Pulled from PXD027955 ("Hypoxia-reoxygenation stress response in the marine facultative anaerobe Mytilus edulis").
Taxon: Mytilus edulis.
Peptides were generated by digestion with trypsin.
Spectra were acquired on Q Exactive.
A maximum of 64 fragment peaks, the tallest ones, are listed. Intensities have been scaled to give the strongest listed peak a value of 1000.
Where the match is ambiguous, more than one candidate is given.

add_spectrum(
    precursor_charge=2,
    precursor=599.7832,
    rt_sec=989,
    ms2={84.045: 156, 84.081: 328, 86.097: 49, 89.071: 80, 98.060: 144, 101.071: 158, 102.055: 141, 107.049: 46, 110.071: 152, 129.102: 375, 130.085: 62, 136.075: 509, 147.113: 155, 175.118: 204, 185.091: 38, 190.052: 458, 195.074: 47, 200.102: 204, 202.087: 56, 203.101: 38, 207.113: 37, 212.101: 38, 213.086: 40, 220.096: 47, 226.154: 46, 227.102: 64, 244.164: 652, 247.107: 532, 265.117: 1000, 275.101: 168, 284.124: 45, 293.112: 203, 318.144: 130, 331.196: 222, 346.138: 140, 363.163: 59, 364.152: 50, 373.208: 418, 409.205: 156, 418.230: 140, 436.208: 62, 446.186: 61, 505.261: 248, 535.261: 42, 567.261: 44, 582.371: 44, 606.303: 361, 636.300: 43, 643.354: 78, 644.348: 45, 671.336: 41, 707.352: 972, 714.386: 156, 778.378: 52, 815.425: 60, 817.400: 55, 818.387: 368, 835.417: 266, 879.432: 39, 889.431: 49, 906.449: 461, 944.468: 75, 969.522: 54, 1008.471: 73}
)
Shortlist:
1. EYAQTTSSSPK (very strong)
Modified residues: none
Chemical formula: C50H79N13O21
Monoisotopic mass: 1197.5513 Da
Mass error: +0.4 ppm
Share of listed intensity explained: 69%
Bonds covered: 10 of 10
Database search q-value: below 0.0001
Species: Mytilus edulis
Residues the ladder does not order: none
Identified fragments:
  147.113 y1
  244.164 y2
  331.196 y3
  418.230 y4
  505.261 y5
  606.303 y6
  707.352 y7
  835.417 y8
  906.449 y9
  535.261 y10^2+
  293.112 b2
  364.152 b3
  129.102 y1-H2O
  130.085 y1-NH3
  226.154 y2-H2O
  817.400 y8-H2O
  818.387 y8-NH3
  409.205 y8-H2O^2+
  889.431 y9-NH3
  275.101 b2-H2O
  346.138 b3-H2O
  102.055 a1
  265.117 a2
  185.091 SP internal
  200.102 AQ internal
  203.101 TT internal
  363.163 YAQ internal
  84.045 immonium E-H2O
  84.081 immonium K-NH3
  101.071 immonium Q
  136.075 immonium Y